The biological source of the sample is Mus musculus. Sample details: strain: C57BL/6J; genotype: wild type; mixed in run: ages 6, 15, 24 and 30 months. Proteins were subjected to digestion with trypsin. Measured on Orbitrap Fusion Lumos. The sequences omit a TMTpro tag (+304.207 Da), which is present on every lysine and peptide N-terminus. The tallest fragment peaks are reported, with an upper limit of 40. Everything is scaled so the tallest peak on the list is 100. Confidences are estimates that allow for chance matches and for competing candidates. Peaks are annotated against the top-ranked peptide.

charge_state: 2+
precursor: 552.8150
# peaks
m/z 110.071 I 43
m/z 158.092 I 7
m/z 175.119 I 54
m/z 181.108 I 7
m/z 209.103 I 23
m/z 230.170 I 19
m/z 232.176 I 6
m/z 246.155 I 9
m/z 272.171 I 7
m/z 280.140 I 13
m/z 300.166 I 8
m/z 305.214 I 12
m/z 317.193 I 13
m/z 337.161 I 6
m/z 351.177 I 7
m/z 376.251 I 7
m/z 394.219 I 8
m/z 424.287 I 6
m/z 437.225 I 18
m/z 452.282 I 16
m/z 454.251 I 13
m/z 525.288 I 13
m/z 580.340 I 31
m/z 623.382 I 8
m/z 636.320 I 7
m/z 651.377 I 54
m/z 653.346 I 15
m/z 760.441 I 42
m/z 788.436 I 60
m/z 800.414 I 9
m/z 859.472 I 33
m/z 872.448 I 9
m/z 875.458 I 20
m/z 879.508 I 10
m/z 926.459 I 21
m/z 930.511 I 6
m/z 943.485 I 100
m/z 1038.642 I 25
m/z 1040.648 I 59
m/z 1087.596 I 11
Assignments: 110.07 imm. H, 158.09 y1-NH3, 175.12 y1, 181.11 int. AH-CO, 209.10 int. AH, 246.16 y2, 280.14 int. AHA, 300.17 y3-NH3, 305.21 cleaved tag, 317.19 y3, 337.16 int. QAH, 351.18 int. AHAA, 424.29 a1, 437.23 y4-NH3, 452.28 b1, 454.25 y4, 525.29 y5, 580.34 b2, 623.38 a3, 636.32 y6-NH3, 651.38 b3, 653.35 y6, 760.44 a4, 788.44 b4, 859.47 b5, 930.51 b6
Assignment: FQAHAAR
ID confidence: 99%
PTMs: only the fixed ones | Chemical formula: C43[13C]7H78N14[15N]2O12 | Theoretical neutral mass: 1103.6161 Da | Mass error: -0.6 ppm | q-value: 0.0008 | Protein: Ectonucleotide pyrophosphatase/phosphodiesterase family member 3 (Enpp3, Q6DYE8) | Species: Mus musculus | Observed mass: 1103.615 Da